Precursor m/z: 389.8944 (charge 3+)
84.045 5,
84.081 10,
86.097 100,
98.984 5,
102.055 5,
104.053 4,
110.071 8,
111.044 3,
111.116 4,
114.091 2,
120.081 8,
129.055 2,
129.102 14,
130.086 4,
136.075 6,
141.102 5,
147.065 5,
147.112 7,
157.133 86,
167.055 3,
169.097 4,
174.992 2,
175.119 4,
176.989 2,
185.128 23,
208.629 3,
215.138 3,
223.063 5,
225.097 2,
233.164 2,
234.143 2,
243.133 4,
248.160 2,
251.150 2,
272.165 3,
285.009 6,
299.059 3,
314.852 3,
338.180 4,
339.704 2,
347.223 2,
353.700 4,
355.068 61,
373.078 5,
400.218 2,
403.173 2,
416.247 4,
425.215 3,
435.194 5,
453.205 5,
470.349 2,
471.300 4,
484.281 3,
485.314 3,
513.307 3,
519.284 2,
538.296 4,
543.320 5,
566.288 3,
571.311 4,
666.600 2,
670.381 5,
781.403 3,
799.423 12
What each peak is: {"147.112": "y1 +K", "234.143": "y2 +S", "347.223": "y3 +L", "484.281": "y4 +H", "571.311": "y5 +S", "670.381": "y6 +V", "799.423": "y7 +E", "400.218": "y7²⁺", "185.128": "b2 +AI", "129.102": "y1-H2O", "130.086": "y1-NH3", "781.403": "y7-H2O", "157.133": "a2", "215.138": "IE-CO internal", "225.097": "SH internal", "243.133": "IE internal", "251.150": "HL internal", "338.180": "SHL internal", "453.205": "EVSH internal", "84.045": "immonium E-H2O", "84.081": "immonium K-NH3", "86.097": "immonium L/I", "102.055": "immonium E", "110.071": "immonium H"}
Call: AIAIEVSHLSK - 99%
Modifications: none
Chemical formula: C52H90N14O16
Monoisotopic mass: 1166.6659 Da
Share of listed intensity explained: 60%
Backbone bonds with an ion: 8 of 10
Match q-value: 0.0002
From protein: Daunorubicin/doxorubicin resistance ATP-binding protein DrrA (drrA, A0A0K2G7I3)
Protein positions: 4-14
Measured neutral mass: 1166.661 Da

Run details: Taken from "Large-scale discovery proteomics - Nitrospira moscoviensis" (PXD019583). Organism of origin: Nitrospira moscoviensis. Protein cleavage by trypsin. The instrument was Q Exactive.